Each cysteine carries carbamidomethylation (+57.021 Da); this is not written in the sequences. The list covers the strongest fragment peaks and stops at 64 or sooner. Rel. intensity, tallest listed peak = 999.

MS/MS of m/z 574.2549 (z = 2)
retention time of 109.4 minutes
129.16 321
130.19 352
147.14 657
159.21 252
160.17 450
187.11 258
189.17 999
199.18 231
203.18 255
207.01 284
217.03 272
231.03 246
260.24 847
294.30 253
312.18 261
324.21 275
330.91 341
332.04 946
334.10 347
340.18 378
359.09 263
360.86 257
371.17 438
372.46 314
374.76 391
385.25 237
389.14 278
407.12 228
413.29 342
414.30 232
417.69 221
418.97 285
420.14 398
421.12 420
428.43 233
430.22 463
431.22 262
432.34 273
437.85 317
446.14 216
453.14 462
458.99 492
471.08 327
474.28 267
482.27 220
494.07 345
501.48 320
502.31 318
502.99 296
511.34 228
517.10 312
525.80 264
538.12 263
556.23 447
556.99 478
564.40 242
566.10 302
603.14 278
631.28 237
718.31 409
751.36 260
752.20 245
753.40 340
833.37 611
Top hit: S(+79.97)FDDTIELK (prob. 99%)
Modified residues: phosphorylation on S1 | Formula: C47H75N10O21P | Calculated mass: 1146.4846 Da | Share of listed intensity explained: 23% | Cleavages seen: 6 of 8 | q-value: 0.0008 | Protein match: Phosphatidylinositol 4-kinase PIK1 (PIK1, P39104) | Protein's organism: Saccharomyces cerevisiae | Neutral mass: 1146.495 Da | Order taken from the database: S1-F2, D4-T5
Ion assignments: 129.16 is y1-H2O, 147.14 is y1, 217.03 is b2-H3PO4, 260.24 is y2, 332.04 is b3-H3PO4, 389.14 is y3, 430.22 is b3, 502.31 is y4, 718.31 is y6, 833.37 is y7

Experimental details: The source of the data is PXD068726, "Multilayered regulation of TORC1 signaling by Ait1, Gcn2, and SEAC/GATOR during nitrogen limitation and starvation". Sample from Saccharomyces cerevisiae. The protein sample was treated with trypsin for digestion. The instrument used was Orbitrap Fusion Lumos. Fragment m/z values are accurate only to about 0.5.